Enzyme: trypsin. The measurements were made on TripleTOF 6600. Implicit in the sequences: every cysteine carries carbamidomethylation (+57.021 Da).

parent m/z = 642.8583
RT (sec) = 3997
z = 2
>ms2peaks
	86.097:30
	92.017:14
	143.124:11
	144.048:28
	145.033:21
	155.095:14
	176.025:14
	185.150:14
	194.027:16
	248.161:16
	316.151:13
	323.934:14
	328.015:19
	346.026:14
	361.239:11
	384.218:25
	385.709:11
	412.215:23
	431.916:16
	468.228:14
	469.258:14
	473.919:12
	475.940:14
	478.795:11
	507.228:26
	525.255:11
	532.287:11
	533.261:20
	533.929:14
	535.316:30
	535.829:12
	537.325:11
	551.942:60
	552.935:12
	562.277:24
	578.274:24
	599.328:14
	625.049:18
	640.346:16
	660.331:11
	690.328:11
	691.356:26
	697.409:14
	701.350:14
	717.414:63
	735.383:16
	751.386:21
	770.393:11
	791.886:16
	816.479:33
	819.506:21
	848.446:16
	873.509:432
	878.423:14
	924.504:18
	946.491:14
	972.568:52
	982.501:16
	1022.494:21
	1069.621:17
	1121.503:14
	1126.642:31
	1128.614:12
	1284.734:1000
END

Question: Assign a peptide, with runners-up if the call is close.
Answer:
- TGGPVGVNELLTK: confident

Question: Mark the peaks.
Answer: immonium L/I = 86.097, y2 = 248.161, y3 = 361.239, b5 = 412.215, y10(2+) = 535.316, y6 = 717.414, y7 = 816.479, y8 = 873.509, y9 = 972.568, y10 = 1069.621, y11 = 1126.642

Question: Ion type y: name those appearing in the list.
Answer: y2, y3, y6, y7, y8, y9, y10 and y11.

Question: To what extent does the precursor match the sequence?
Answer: The expected m/z is 642.8615, making the error -5.0 ppm.

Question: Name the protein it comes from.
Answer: Replicative DNA helicase (CP335_01000, A0A423MF19), residues 168 to 180; it is shared, with other genes numbering 2.

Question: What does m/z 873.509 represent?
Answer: Peak at m/z 873.509, assigned y8: the last 8 residues (GVNELLTK), charge 1+.